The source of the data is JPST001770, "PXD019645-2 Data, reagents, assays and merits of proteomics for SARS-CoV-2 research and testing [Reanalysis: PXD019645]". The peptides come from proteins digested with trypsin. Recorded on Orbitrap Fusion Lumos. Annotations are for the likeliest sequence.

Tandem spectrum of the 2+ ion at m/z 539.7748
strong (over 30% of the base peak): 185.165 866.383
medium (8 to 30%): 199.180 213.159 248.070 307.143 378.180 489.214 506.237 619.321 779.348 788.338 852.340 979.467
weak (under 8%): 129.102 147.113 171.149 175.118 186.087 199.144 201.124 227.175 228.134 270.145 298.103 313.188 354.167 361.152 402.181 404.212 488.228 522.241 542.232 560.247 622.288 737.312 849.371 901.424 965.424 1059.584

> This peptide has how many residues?
9 residues in total.

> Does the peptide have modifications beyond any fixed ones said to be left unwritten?
Yes. To be listed: carbamidomethylation on C4 and carbamidomethylation on C8.

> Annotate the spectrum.
y1: 147.113
y2: 307.143
y3: 378.180
y4: 506.237
y5: 619.321
y6: 779.348
y7: 866.383
y8: 979.467
b2: 213.159
y1-H2O: 129.102
y3-NH3: 361.152
y4-H2O: 488.228
y4-NH3: 489.214
a2: 185.165
int(IS): 201.124
int(SC(+57.02)): 248.070
int(LQA): 313.188
int(C(+57.02)LQ): 402.181

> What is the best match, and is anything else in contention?
VISC(+57.02)LQAC(+57.02)K (firm, 99%)

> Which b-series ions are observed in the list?
b2.

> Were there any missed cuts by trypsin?
No.